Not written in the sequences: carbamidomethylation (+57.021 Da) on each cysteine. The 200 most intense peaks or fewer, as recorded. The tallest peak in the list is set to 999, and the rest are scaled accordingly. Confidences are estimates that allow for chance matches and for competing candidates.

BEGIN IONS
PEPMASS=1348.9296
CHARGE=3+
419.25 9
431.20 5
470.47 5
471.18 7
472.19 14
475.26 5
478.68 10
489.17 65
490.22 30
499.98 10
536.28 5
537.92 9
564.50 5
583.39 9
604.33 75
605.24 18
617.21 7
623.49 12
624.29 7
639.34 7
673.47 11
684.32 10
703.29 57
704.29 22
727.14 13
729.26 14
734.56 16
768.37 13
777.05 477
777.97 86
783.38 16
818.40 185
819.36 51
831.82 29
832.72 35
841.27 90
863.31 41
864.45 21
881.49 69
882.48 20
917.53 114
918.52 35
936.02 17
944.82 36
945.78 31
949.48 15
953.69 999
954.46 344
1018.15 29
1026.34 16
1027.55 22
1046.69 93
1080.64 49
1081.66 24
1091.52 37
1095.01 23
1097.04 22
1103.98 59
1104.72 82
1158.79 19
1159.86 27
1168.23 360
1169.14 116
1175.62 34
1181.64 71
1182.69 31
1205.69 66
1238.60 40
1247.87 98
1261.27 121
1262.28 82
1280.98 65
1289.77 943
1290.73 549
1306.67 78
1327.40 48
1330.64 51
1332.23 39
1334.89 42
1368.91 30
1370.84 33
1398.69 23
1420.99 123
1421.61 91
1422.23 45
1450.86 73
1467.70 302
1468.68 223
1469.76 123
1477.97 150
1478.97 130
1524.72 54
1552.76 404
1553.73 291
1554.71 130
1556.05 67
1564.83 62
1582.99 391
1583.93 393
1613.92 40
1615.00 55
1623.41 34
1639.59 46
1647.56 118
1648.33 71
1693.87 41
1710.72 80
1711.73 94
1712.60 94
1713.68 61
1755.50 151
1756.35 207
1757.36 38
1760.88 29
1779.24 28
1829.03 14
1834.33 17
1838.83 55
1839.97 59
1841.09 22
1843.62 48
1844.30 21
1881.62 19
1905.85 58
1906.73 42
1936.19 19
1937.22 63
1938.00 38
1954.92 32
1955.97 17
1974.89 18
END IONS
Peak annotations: 489.17 y4; 604.33 y5; 703.29 y6; 818.40 y7; 917.53 y8; 1080.64 y9; 1181.64 y10; 1398.69 y12; 1552.76 y14; 777.05 y14^2; 841.27 y15^2; 1905.85 y17; 953.69 y17^2; 1018.15 y18^2; 1046.69 y19^2; 1103.98 y20^2; 1168.23 y21^2; 1261.27 y22^2; 1289.77 y23^2; 1420.99 y25^2; 1477.97 y26^2; 1582.99 y28^2; 1647.56 y29^2; 1711.73 y30^2; 1755.50 y31^2; 881.49 b7; 1091.52 b9; 1205.69 b10; 1467.70 b12; 1524.72 b13; 1710.72 b14; 1838.83 b15; 1564.83 b27^2; 863.31 b7-18; 1693.87 b14-17; 605.24 y5 13C; 704.29 y6 13C; 819.36 y7 13C; 864.45 b7-18 13C; 882.48 b7 13C; 918.52 y8 13C; 1081.66 y9 13C; 1182.69 y10 13C; 1468.68 b12 13C; 1553.73 y14 13C; 1839.97 b15 13C; 1906.73 y17 13C
Candidate peptides:
#1 YSWVSEEPLNYVGWQDGEPQQPGGCTYVDVDGAWR (99%)
Modified residues: only the fixed ones | Theoretical neutral mass: 4043.7697 Da | Matched intensity: 61% | Bonds covered: 23 of 34 | Neutral mass: 4043.767 Da | Residues the ladder does not order: Y1-V4, P8-L9, Y11-V12, P19-Q20, P22-G23, G24-C25, G32-R35

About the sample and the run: Organisms in this study: Homo sapiens and Mus musculus. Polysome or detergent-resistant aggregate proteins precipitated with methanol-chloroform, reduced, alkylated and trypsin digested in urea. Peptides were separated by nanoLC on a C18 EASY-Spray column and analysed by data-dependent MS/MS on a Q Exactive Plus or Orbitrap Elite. Experimental condition: method: CID, ion trap MS/MS peak list (MaxQuant). Cleaved with trypsin. Low-resolution MS/MS; allow 0.5 m/z on fragment masses.